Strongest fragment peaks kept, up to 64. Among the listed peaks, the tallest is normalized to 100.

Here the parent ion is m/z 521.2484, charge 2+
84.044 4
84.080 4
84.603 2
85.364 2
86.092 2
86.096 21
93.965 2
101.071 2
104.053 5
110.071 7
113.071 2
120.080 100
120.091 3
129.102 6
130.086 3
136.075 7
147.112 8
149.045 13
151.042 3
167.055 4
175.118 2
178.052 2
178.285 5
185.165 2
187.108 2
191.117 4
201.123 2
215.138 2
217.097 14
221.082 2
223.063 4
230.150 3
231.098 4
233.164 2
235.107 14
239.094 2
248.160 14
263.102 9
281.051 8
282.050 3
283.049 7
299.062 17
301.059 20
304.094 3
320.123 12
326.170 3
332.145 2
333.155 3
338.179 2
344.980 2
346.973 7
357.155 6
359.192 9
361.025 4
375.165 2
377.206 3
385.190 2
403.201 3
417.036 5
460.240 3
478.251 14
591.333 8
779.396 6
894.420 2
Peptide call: FDGMITETK (firm, 99%)
Elemental formula: C45H72N10O16S; From protein: T-complex protein 1 subunit theta (CCT8, P50990); Position in protein: 246-254; Protein's organism: Homo sapiens; Order not shown by the fragments: none
Assigned peaks: Imm-F = 120.080, Imm-L/I = 86.096, y(4) = 478.251, a(2) = 235.107, y(2) = 248.160, b(3) = 320.123, y(3)-H2O = 359.192, b(2) = 263.102, y(5) = 591.333, y(1) = 147.112, y(1)-H2O = 129.102, y(7) = 779.396, Imm-M = 104.053, Imm-K-NH3 = 84.080, int TE = 231.098, Imm-E-H2O = 84.044, y(1)-NH3 = 130.086, y(2)-H2O = 230.150, y(4)-H2O = 460.240, y(3) = 377.206, int DGM = 304.094, int GMIT = 403.201, int TET = 332.145, y(8) = 894.420, int IT = 215.138

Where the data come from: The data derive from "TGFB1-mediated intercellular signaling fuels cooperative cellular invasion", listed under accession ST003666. Biological source: Homo sapiens. Conditioned media from leader and follower cultures; label-free LC-MS/MS proteomics on Orbitrap Fusion Lumos, searched against human UniProtKB/Swiss-Prot. Experimental condition: material: conditioned medium; strain: leader subpopulation. For digestion, trypsin was used. Peptides were fragmented with HCD and the spectra were recorded on Thermo Orbitrap Fusion Lumos Tribrid.